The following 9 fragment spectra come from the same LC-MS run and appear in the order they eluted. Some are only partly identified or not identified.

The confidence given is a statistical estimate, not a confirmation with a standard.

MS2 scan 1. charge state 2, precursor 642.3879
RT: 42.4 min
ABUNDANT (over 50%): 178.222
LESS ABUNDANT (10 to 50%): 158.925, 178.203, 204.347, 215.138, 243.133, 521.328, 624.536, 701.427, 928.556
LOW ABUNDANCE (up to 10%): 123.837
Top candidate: ELINISKK[GG]PK (40%); ELINISK[GG]KPK (35%); ELINISKKPK[GG] (15%)
Observed mass: 1282.761 Da
Assigned peaks for the leading candidate: [(701.43, "y5"), (928.56, "y7"), (521.33, "y8^2"), (215.14, "a2"), (243.13, "b2")]

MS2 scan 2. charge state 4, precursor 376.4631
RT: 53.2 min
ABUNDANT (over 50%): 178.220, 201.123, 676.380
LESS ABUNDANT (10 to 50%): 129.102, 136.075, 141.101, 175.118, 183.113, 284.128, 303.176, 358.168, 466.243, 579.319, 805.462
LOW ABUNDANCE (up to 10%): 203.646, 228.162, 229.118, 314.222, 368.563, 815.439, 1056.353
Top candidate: DLDLKK[GG]PIYQR (55%); DLDLK[GG]KPIYQR (45%)
Observed mass: 1501.823 Da
Assigned peaks for the leading candidate: [(201.12, "a2"), (676.38, "y5"), (466.24, "y3"), (136.08, "Imm-Y"), (175.12, "y1"), (579.32, "y4"), (303.18, "y2"), (229.12, "b2")]

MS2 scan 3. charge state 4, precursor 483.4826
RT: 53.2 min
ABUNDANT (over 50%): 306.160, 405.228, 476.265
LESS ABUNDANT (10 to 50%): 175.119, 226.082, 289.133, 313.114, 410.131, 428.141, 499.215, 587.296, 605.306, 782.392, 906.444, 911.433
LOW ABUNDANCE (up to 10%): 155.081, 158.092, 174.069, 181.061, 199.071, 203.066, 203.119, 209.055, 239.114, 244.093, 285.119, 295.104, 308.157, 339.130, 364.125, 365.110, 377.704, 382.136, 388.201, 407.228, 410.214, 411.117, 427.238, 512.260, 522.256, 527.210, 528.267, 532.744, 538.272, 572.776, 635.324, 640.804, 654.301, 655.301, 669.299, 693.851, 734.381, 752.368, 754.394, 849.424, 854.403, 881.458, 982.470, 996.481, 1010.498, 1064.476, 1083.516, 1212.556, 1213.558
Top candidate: ENSDVK[GG]THGPFEAVMR (99%)
Matched intensity: 71%
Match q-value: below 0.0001
Observed mass: 1929.901 Da
Assigned peaks: [(476.27, "y4"), (306.16, "y2"), (405.23, "y3"), (428.14, "b4-H2O"), (175.12, "y1"), (605.31, "y5"), (226.08, "b2-H2O"), (587.30, "y5-H2O"), (289.13, "y2-NH3"), (313.11, "b3-H2O"), (906.44, "y8"), (203.12, "y3^2"), (527.21, "b5-H2O"), (752.37, "y6"), (532.74, "b9-H2O^2"), (239.11, "int(TH)"), (244.09, "b2"), (849.42, "y7"), (655.30, "b11-NH3^2"), (538.27, "int(K[GG]THG)"), (1064.48, "b9-H2O"), (158.09, "y1-NH3"), (203.07, "int(SD)"), (155.08, "int(GP)"), (693.85, "y11^2"), (734.38, "y12-H2O^2"), (388.20, "y3-NH3"), (572.78, "y10^2"), (522.26, "y9^2")]

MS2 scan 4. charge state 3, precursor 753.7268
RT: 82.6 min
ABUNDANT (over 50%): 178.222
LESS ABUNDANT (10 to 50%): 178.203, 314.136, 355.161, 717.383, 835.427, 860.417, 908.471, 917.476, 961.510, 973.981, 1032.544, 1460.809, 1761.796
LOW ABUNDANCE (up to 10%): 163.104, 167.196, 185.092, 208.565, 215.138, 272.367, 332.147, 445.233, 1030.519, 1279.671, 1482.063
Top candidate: TTELPAADPFALAPFPSK[GG]SGK (85%)
Matched intensity: 33%
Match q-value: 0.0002
Observed mass: 2258.159 Da
Assigned peaks: [(961.51, "y8"), (314.14, "b3-H2O"), (717.38, "y6"), (1460.81, "y13"), (355.16, "int(PAAD)"), (1032.54, "y9"), (332.15, "b3"), (445.23, "b4"), (185.09, "b2-H2O")]

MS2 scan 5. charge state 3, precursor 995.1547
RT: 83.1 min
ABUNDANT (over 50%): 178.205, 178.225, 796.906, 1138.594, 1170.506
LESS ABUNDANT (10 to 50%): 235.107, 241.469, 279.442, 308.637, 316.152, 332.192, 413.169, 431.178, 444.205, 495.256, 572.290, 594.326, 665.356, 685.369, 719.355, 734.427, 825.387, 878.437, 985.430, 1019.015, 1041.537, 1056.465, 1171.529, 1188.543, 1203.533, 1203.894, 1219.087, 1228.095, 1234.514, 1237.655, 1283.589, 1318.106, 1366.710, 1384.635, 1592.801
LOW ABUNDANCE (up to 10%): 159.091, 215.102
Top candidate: VDSEVLSAK[GG]LDSLQTLNAC[Carbamidomethyl]C[Carbamidomethyl]AVYGQK (90%)
Matched intensity: 44%
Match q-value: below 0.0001
Observed mass: 2982.442 Da
Assigned peaks: [(1170.51, "y10"), (1138.59, "b10-H2O"), (495.26, "y4"), (1056.47, "y9"), (431.18, "b4"), (985.43, "y8"), (1384.64, "y12"), (825.39, "y7"), (1283.59, "y11"), (316.15, "int(SEV)"), (1219.09, "y21-NH3^2"), (332.19, "y3"), (1318.11, "b23-NH3^2"), (413.17, "b4-H2O"), (594.33, "y5"), (665.36, "y6"), (215.10, "b2")]

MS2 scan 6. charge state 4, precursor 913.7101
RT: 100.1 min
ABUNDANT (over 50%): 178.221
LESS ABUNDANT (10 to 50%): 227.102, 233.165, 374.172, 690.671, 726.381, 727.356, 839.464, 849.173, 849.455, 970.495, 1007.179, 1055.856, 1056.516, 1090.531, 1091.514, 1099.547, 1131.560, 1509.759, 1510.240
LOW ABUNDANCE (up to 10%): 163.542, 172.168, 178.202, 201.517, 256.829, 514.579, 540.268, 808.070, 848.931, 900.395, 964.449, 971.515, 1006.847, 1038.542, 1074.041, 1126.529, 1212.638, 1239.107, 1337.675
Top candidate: FLPEFPSC[Carbamidomethyl]SLLK[GG]ELHVGENQIEMLEAEHLK (90%)
Matched intensity: 38%
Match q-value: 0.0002
Observed mass: 3650.811 Da
Assigned peaks: [(1099.55, "y9"), (233.17, "a2"), (374.17, "int(PEF)"), (970.50, "y8"), (1131.56, "b28^3"), (1007.18, "y25^3 iso1"), (1090.53, "b18-H2O^2"), (839.46, "y7"), (1509.76, "y25^2"), (1055.86, "y26^3"), (726.38, "y6"), (1337.68, "y22^2"), (1212.64, "y10"), (1006.85, "y25^3")]

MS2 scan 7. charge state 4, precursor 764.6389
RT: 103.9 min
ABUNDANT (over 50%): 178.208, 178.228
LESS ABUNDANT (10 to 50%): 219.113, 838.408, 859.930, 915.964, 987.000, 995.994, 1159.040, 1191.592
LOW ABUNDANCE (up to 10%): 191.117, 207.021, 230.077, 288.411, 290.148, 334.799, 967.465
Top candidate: AFAASLLDYIGSQAQYLHTFM[Oxidation]AITHAAK (60%)
Observed mass: 3054.526 Da
Assigned peaks: [(995.99, "y18^2"), (859.93, "y15^2"), (1191.59, "y21^2"), (219.11, "b2"), (987.00, "y18-H2O^2"), (967.47, "y17^2"), (191.12, "a2"), (290.15, "b3")]

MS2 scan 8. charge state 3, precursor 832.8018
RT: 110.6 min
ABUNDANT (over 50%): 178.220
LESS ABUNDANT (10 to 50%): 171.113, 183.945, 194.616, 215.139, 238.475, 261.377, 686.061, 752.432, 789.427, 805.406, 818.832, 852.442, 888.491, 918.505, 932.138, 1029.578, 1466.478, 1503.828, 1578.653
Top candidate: ELPTPLITQPLYK[GG]VVLEAMAR (60%)
Observed mass: 2495.384 Da
Assigned peaks: [(1503.83, "y12"), (752.43, "y12^2"), (215.14, "a2"), (888.49, "y8"), (789.43, "y7")]

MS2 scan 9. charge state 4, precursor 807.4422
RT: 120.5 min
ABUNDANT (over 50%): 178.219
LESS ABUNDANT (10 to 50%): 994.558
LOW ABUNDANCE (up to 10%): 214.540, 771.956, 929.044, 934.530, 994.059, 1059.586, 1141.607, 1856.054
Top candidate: TPVQPNPIVYMMK[GG]AFDLIVDRPVTLVR (60%)
Observed mass: 3225.740 Da
Assigned peaks: [(994.56, "y16^2 iso1"), (934.53, "y23^3"), (771.96, "y13^2"), (1856.05, "y15"), (1059.59, "y17^2"), (994.06, "y16^2")]

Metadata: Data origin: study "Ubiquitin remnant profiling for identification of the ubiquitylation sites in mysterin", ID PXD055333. The sample was prepared from Homo sapiens. For digestion, trypsin was used. Acquisition: HCD on Orbitrap Fusion Lumos.